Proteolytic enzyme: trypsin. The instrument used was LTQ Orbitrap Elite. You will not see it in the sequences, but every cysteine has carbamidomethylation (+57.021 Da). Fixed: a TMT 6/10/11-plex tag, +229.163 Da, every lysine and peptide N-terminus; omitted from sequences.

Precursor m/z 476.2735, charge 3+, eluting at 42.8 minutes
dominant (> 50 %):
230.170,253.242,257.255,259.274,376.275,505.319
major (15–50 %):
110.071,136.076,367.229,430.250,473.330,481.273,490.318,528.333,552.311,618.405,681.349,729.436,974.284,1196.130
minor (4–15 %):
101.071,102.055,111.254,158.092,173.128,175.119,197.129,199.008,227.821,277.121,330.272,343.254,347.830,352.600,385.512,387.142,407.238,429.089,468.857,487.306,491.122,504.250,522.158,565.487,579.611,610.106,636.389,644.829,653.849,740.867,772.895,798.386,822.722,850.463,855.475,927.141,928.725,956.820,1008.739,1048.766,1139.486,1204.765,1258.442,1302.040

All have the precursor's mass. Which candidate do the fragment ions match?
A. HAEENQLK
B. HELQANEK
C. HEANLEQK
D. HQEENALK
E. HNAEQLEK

The answer is HNAEQLEK, option E.

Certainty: 99%
Identified fragments: Q immonium at 101.07 | E immonium at 102.06 | H immonium at 110.07 | cleaved tag at 230.17 | b1 at 367.23 | y1 at 376.28 | b2 at 481.27 | y2-H2O at 487.31 | y2 at 505.32 | b3 at 552.31 | y3 at 618.41 | b4 at 681.35 | y4-NH3 at 729.44